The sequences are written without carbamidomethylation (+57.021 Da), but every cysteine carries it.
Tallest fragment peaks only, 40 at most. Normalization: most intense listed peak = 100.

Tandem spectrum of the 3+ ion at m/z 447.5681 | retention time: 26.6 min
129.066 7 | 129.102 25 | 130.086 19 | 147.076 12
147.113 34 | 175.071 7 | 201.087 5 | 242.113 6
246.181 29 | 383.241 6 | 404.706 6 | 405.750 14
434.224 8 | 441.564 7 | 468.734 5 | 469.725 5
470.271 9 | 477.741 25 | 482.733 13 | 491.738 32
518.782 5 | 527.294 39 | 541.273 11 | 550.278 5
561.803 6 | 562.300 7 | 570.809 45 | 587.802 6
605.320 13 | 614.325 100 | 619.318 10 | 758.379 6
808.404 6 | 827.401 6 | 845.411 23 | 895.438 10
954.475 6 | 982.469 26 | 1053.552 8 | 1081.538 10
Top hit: [Acetyl]-ASSNEARVTHVK
Estimated probability: 99%
Monoisotopic mass: 1339.6844 Da | Precursor mass error: -1.5 ppm | Intensity explained: 62% | Backbone bonds with an ion: 8 of 11 | Taxon: Trichoplusia ni | Precursor neutral mass: 1339.682 Da | Order taken from the database: A6-T9
Assigned peaks:
m/z 614.325: y11++
m/z 570.809: y10++
m/z 527.294: y9++
m/z 147.113: y1
m/z 246.181: y2
m/z 129.102: y1-H2O
m/z 130.086: y1-NH3
m/z 405.750: y7++
m/z 605.320: y11-H2O++
m/z 147.076: int(SS-CO)
m/z 470.271: y8++
m/z 441.564: precursor-H2O+++
m/z 562.300: y10-NH3++
m/z 175.071: int(SS)
m/z 383.241: y3
m/z 561.803: y10-H2O++
m/z 201.087: b2
m/z 518.782: y9-NH3++

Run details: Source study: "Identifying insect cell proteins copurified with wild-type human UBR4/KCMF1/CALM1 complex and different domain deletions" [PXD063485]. Sampled organism(s): Trichoplusia ni. The sample: strain: High Five cells; material: purified recombinant human UBR4/KCMF1/CALM1 complex with copurified insect proteins; extract: HisTrap affinity and size-exclusion purification. Protease for the digest: trypsin. The mass spectrometer used was Orbitrap Exploris 480, with HCD as the fragmentation method.